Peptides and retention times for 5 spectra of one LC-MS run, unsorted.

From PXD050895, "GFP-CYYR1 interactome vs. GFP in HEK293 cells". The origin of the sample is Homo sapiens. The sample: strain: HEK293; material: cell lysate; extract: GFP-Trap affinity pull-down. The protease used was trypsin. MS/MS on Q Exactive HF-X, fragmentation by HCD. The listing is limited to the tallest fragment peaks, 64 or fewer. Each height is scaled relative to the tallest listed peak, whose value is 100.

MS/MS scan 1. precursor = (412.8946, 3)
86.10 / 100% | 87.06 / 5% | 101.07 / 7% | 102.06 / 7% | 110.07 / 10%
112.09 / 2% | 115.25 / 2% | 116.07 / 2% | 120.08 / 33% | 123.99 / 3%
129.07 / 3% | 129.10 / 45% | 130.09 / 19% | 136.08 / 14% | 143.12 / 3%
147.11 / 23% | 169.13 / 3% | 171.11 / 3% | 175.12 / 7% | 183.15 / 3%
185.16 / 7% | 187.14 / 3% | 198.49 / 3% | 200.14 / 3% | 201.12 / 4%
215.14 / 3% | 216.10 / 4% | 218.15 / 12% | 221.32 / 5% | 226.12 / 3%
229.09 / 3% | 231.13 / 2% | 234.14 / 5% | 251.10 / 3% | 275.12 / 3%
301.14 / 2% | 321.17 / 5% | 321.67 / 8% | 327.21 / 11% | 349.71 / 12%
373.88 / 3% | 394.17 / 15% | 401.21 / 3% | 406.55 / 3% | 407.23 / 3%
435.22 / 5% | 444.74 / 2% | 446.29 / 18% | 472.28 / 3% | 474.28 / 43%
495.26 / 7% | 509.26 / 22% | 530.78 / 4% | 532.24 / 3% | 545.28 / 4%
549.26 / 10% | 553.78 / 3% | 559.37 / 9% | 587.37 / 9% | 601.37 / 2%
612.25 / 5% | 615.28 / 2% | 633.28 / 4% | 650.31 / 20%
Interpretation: RLGFITNNSSK
Match confidence: 99%
Identified fragments:
m/z 147.11: y1
m/z 234.14: y2
m/z 321.17: y3
m/z 435.22: y4
m/z 549.26: y5
m/z 650.31: y6
m/z 327.21: b3
m/z 474.28: b4
m/z 587.37: b5
m/z 129.10: y1-H2O
m/z 130.09: y1-NH3
m/z 532.24: y5-NH3
m/z 633.28: y6-NH3
m/z 446.29: a4
m/z 559.37: a5
m/z 143.12: int(LG-CO)
m/z 171.11: int(LG)
m/z 187.14: int(IT-CO)
m/z 215.14: int(IT)
m/z 216.10: int(TN)
m/z 229.09: int(NN)
m/z 86.10: immonium L/I
m/z 87.06: immonium N
m/z 112.09: immonium R-NH3
m/z 120.08: immonium F
Retention time: 29.3 min

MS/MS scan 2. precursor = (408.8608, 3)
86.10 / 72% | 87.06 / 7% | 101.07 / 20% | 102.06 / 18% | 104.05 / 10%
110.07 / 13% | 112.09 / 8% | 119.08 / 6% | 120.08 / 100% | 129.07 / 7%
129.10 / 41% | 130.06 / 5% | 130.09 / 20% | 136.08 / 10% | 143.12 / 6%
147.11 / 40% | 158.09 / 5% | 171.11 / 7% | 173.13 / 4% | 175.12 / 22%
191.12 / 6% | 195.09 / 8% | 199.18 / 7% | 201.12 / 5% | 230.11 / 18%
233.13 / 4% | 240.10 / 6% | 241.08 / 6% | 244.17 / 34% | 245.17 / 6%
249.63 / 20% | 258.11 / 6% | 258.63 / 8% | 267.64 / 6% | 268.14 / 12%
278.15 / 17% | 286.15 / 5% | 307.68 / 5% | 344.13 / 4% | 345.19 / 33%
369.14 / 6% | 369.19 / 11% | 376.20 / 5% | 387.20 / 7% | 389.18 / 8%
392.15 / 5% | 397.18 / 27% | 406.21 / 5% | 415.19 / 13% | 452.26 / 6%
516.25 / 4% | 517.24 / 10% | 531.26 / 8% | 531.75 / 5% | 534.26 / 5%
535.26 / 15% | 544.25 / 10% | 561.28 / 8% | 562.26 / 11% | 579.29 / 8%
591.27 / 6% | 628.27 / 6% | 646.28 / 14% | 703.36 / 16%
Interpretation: EREFQEQMK
Match confidence: 99%
Identified fragments:
m/z 147.11: y1
m/z 278.15: y2
m/z 406.21: y3
m/z 535.26: y4
m/z 286.15: b2
m/z 415.19: b3
m/z 562.26: b4
m/z 129.10: y1-H2O
m/z 130.09: y1-NH3
m/z 389.18: y3-NH3
m/z 517.24: y4-H2O
m/z 646.28: y5-NH3
m/z 268.14: b2-H2O
m/z 397.18: b3-H2O
m/z 544.25: b4-H2O
m/z 102.06: a1
m/z 387.20: a3
m/z 561.28: int(REFQ)
m/z 101.07: immonium Q
m/z 104.05: immonium M
m/z 112.09: immonium R-NH3
m/z 120.08: immonium F
Retention time: 23.0 min

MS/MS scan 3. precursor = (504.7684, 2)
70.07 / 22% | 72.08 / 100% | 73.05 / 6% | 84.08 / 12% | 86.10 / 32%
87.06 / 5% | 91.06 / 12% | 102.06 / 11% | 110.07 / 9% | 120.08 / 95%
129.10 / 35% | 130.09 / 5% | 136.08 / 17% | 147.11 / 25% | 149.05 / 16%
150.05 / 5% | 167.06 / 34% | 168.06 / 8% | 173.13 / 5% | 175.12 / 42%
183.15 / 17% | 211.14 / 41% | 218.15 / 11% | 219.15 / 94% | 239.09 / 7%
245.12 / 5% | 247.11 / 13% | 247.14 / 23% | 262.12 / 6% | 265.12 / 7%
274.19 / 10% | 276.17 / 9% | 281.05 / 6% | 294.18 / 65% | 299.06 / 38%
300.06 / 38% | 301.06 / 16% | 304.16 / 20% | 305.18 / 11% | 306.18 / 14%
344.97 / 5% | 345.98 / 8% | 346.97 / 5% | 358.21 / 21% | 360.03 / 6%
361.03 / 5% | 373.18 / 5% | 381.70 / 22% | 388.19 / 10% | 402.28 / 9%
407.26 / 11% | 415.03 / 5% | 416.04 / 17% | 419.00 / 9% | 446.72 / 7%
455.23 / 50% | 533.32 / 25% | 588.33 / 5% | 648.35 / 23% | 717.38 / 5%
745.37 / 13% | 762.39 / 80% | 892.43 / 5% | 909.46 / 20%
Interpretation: VFNDMKVR
Match confidence: 99%
Identified fragments:
m/z 175.12: y1
m/z 274.19: y2
m/z 402.28: y3
m/z 533.32: y4
m/z 648.35: y5
m/z 762.39: y6
m/z 381.70: y6^2
m/z 909.46: y7
m/z 455.23: y7^2
m/z 247.14: b2
m/z 745.37: y6-NH3
m/z 373.18: y6-NH3^2
m/z 892.43: y7-NH3
m/z 446.72: y7-NH3^2
m/z 219.15: a2
m/z 262.12: int(FN)
m/z 72.08: immonium V
m/z 84.08: immonium K-NH3
m/z 87.06: immonium N
m/z 120.08: immonium F
Retention time: 29.1 min

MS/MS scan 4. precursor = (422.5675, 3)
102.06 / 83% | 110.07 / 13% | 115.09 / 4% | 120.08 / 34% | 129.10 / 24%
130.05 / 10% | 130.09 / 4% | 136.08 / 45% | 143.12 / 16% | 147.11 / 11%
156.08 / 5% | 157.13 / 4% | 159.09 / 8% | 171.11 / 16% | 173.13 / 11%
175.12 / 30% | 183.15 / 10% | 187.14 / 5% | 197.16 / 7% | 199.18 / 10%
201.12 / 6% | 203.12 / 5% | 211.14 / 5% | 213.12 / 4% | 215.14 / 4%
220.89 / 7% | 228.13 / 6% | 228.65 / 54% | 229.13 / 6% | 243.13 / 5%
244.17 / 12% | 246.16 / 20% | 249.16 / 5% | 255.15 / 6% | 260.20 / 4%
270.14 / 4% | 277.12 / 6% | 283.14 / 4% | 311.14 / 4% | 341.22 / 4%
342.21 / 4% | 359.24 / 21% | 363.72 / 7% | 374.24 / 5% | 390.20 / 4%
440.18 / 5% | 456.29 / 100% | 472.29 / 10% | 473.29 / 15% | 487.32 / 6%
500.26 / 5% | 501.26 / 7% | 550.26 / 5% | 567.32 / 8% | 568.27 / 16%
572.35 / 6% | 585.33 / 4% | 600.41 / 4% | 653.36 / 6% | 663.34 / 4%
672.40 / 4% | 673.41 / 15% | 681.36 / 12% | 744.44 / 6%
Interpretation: KYFELEPLAR
Match confidence: 99%
Identified fragments:
m/z 175.12: y1
m/z 246.16: y2
m/z 359.24: y3
m/z 456.29: y4
m/z 228.65: y4^2
m/z 585.33: y5
m/z 568.27: b4
m/z 681.36: b5
m/z 229.13: y2-NH3
m/z 342.21: y3-NH3
m/z 567.32: y5-H2O
m/z 550.26: b4-H2O
m/z 663.34: b5-H2O
m/z 653.36: a5
m/z 183.15: int(PL-CO)
m/z 211.14: int(PL)
m/z 215.14: int(EL-CO)
m/z 243.13: int(EL)
m/z 277.12: int(FE)
m/z 283.14: int(YF-CO)
m/z 311.14: int(YF)
m/z 390.20: int(FEL)
m/z 440.18: int(YFE)
m/z 102.06: immonium E
m/z 120.08: immonium F
m/z 136.08: immonium Y
Retention time: 53.5 min

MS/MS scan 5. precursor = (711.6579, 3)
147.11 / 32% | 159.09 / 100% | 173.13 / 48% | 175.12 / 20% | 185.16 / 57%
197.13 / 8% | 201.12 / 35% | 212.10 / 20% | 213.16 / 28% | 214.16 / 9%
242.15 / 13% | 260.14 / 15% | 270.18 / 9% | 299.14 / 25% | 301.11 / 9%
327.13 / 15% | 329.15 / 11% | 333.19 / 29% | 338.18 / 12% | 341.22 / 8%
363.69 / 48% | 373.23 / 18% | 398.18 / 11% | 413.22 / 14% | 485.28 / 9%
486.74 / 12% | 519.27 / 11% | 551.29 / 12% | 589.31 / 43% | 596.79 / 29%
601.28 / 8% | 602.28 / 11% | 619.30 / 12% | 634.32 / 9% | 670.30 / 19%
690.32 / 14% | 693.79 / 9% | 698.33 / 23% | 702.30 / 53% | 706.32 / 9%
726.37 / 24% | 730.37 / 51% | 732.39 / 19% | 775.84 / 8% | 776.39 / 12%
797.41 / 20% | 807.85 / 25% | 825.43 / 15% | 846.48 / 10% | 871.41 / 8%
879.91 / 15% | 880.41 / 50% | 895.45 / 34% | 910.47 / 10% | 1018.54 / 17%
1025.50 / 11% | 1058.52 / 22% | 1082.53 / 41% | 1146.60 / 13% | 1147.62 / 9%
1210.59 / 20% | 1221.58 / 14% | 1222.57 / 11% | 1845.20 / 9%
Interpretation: RGDFIHVM[Oxidation]DNSDPNWWK
Match confidence: 99%
Identified fragments:
m/z 147.11: y1
m/z 333.19: y2
m/z 519.27: y3
m/z 260.14: y3^2
m/z 730.37: y5
m/z 602.28: y14^3
m/z 329.15: b3
m/z 589.31: b5
m/z 726.37: b6
m/z 363.69: b6^2
m/z 825.43: b7
m/z 413.22: b7^2
m/z 486.74: b8^2
m/z 601.28: b10^2
m/z 702.30: b12^2
m/z 807.85: b14^2
m/z 693.79: b12-NH3^2
m/z 690.32: p-CH4SO^3
m/z 327.13: int(DPN)
m/z 159.09: immonium W
Probable co-eluting peptide: VLQGDLVM[Oxidation]NVYR [z=2] - y1 175.12, b2 213.16, y2 338.18, b3 341.22, y4 551.29, y5 698.33, y9 1082.53, y10 1210.59
Retention time: 56.7 min